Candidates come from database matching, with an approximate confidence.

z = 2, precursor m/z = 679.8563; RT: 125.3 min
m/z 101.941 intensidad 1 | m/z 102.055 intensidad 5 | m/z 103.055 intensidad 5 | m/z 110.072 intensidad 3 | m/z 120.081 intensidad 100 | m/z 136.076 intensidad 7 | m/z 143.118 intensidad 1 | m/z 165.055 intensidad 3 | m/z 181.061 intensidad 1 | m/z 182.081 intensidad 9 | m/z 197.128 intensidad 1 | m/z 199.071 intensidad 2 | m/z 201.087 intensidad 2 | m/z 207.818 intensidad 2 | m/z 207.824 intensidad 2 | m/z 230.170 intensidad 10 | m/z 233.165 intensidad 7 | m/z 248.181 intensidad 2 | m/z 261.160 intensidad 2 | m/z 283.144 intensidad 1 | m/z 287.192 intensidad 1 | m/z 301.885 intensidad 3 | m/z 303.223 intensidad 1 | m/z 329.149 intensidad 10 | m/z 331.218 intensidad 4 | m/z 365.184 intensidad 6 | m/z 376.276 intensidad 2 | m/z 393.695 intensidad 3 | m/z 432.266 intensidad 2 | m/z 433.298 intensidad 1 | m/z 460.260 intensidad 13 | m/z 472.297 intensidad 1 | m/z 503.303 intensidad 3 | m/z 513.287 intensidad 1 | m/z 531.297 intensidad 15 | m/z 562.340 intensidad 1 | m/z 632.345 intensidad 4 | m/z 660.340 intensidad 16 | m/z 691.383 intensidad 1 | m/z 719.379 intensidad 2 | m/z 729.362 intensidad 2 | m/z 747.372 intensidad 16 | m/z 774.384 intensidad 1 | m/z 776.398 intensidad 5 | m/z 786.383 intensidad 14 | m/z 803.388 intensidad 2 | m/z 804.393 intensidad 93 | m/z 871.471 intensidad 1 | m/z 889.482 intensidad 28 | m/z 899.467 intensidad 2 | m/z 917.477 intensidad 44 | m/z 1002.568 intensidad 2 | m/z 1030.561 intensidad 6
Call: [TMT6plex]-TEAESGLLFY [firm]
Elemental formula: C60[13C]4H96N11[15N]O20; Theoretical neutral mass: 1357.6968 Da; Species: Mus musculus; Neutral mass: 1357.698 Da
Ions assigned:
mz,ion
182.08,y1
329.15,y2
331.22,b1
460.26,b2
531.30,b3
660.34,b4
747.37,b5
804.39,b6
917.48,b7
1030.56,b8
513.29,b3-H2O
729.36,b5-H2O
786.38,b6-H2O
303.22,a1
432.27,a2
503.30,a3
632.35,a4
719.38,a5
776.40,a6
889.48,a7
1002.57,a8
201.09,int(EA)
233.17,int(LF-CO)
261.16,int(LF)
102.06,immonium E
120.08,immonium F
136.08,immonium Y
230.17,cleaved tag

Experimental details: Taxonomy: Mus musculus. The study examines sex differences in mouse heart proteomes across the genetically diverse Collaborative Cross founder strains, in four core genotypes mice separating hormonal from chromosomal effects, and in embryonic day 9.5 hearts. Adult hearts were quantified with TMT 10-plex sets mixing sexes and strains or genotypes; embryonic hearts were analysed label-free. Sample conditions: material: heart; mixed conditions: sexes and strains or genotypes in one TMT set; fraction: 3. Enzymatic digestion was performed using trypsin. Setup: Q Exactive HF, HCD.